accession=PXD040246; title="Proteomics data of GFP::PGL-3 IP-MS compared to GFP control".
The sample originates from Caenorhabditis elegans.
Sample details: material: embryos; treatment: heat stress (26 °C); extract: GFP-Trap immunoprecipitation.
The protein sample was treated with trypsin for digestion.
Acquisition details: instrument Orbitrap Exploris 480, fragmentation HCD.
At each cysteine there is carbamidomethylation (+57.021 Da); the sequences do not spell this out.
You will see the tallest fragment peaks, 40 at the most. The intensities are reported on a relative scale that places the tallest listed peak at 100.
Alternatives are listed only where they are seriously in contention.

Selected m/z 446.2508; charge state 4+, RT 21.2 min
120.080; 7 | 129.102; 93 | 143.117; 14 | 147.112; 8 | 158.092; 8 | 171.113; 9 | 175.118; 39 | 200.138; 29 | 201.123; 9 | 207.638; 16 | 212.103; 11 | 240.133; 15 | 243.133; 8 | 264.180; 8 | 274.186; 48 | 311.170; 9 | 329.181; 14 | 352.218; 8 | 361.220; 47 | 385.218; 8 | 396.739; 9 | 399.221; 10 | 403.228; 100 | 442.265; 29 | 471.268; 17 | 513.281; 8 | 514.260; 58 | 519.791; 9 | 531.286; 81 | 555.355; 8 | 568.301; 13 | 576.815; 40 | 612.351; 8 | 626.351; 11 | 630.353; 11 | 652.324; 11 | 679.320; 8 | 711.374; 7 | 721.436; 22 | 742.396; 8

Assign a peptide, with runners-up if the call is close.
AKEILEKEPNVQEVR [99%]

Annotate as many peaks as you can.
mz,ion
158.09,y1-NH3
175.12,y1
200.14,b2
212.10,int. PN
243.13,int. EI
274.19,y2
311.17,b3-H2O
329.18,b3
385.22,y3-H2O
403.23,y3
442.27,b4
471.27,b8++
513.28,y4-H2O
514.26,y4-NH3
519.79,b9++
531.29,y4
568.30,b10-NH3++
576.82,b10++
626.35,b11++
630.35,y5

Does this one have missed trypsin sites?
2, namely after K2 and K7.

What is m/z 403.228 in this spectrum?
m/z 403.228 = y3; the last 3 residues (EVR), charge 1+.

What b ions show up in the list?
b2, b3, b4, b8, b9, b10 and b11.

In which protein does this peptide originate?
Serine/threonine-protein phosphatase 2A catalytic subunit (let-92, G5EGK8), residues 44 to 58.